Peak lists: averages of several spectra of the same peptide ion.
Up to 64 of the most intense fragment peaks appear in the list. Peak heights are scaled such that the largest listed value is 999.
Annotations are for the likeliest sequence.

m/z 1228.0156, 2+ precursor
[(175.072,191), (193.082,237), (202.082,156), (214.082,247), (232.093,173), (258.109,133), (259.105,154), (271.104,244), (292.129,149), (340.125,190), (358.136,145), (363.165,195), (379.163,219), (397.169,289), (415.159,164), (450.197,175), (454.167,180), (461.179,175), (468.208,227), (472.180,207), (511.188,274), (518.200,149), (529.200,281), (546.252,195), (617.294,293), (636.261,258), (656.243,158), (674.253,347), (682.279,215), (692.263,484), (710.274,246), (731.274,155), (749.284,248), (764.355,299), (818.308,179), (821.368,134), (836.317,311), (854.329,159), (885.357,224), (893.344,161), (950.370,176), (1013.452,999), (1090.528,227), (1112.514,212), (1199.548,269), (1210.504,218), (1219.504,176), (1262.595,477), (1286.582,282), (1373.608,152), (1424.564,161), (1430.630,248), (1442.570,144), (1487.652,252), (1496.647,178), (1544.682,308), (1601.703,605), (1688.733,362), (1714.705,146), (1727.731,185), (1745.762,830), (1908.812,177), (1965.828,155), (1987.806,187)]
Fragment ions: 193.082 [y2], 397.169 [y4], 468.208 [y5], 885.357 [y10], 1013.452 [y11], 1112.514 [y12], 1199.548 [y13], 1286.582 [y14], 1373.608 [y15], 1430.630 [y16], 1487.652 [y17], 1544.682 [y18], 1601.703 [y19], 1688.733 [y20], 1745.762 [y21], 1908.812 [y22], 1965.828 [y23], 202.082 [b3], 710.274 [b9], 854.329 [b11], 1442.570 [b19], 1714.705 [b22], 1987.806 [b25], 175.072 [y2-H2O], 232.093 [y3-H2O], 379.163 [y4-H2O], 450.197 [y5-H2O], 636.261 [y7-H2O], 1727.731 [y21-H2O], 271.104 [b4-H2O], 358.136 [b5-H2O], 415.159 [b6-H2O], 472.180 [b7-H2O], 529.200 [b8-H2O], 692.263 [b9-H2O], 749.284 [b10-H2O], 836.317 [b11-H2O], 893.344 [b12-H2O], 950.370 [b13-H2O], 1424.564 [b19-H2O], 682.279 [a9], 1219.504 [parent-NH3^2], 258.109 [int. GEA], 259.105 [int. SGGG], 292.129 [int. FGS], 363.165 [int. AFGS]
Peptide call: GGSSSGGGYGSGGGGSSSVKGSSGEAFGSS (0.99)
Molecular formula: C96H147N31O45; Source protein: Keratin, type II cytoskeletal 2 epidermal (KRT2, P35908); Organism: Homo sapiens; Residues the ladder does not order: G1-S3, S4-G7, G21-S22, S23-E25, F27-G28

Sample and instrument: Sample origin: Homo sapiens. For these spectra the fragmentation method was HCD.